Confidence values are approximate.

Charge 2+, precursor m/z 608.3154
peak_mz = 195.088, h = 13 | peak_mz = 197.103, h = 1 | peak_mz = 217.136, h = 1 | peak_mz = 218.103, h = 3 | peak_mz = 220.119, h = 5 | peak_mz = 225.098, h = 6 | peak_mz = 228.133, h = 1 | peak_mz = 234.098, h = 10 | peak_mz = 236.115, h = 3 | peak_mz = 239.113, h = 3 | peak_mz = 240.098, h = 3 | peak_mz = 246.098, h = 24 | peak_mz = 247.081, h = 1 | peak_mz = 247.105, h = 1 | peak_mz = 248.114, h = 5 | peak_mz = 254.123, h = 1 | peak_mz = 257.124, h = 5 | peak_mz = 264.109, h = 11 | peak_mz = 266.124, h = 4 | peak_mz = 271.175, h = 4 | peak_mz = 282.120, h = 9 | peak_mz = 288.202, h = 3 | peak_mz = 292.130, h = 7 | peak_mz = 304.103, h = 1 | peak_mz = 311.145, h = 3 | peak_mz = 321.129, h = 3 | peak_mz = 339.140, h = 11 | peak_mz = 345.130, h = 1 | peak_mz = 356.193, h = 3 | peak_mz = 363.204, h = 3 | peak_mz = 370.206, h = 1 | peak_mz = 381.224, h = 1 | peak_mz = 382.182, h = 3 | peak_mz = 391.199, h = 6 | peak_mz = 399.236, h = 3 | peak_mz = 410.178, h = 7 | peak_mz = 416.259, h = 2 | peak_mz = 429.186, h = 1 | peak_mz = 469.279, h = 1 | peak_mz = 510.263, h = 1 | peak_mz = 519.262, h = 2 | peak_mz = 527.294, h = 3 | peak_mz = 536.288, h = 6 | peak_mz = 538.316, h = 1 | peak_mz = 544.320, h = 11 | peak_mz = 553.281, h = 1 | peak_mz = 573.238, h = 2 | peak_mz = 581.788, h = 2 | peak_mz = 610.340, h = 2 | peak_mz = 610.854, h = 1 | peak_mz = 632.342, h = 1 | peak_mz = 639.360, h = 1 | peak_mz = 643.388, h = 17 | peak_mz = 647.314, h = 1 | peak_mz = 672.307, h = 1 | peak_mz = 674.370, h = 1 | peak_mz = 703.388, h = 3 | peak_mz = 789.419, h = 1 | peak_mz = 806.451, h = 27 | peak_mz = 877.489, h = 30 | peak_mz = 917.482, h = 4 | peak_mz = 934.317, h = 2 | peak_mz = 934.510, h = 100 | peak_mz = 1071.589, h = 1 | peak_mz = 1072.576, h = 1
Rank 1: GSHGAYVQQLR
How sure: 0.99
Chemical formula: C52H82N18O16
Calculated mass: 1214.6156 Da
Bonds covered: 8 of 10
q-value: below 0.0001
Protein: Paraflagellar rod component par4 (LMXM_05_0040, E9AKA8)
Protein positions: 129-139
Species: Leishmania mexicana
Precursor neutral mass: 1214.616 Da
Fragment annotation: 195.088: internal HG, 197.103: internal SH-CO, 225.098: internal SH, 228.133: internal VQ, 254.123: a3, 257.124: internal QQ, 264.109: b3-H2O, 266.124: internal HGA, 271.175: y2-NH3, 282.120: b3, 288.202: y2, 292.130: internal GAY, 311.145: a4, 321.129: b4-H2O, 339.140: b4, 356.193: internal VQQ, 370.206: internal QQL, 382.182: a5, 391.199: internal YVQ, 399.236: y3-NH3, 410.178: b5, 416.259: y3, 429.186: internal HGAY, 469.279: internal VQQL, 527.294: y4-NH3, 536.288: y9^2, 544.320: y4, 573.238: b6, 643.388: y5, 672.307: b7, 789.419: y6-NH3, 806.451: y6, 877.489: y7, 917.482: y8-NH3, 934.510: y8

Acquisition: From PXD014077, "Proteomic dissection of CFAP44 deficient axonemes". The sample was taken from Leishmania mexicana MHOM/GT/2001/U1103. Conditions of this sample: strain: MHOM/GT/2001/U1103 Cas9 T7; material: flagellar skeletons (axonemes) of promastigotes; genotype: parental (Cas9 T7); extract: detergent- and salt-insoluble flagellar skeleton fraction. Digestion enzyme: trypsin. Acquisition: HCD on Q Exactive.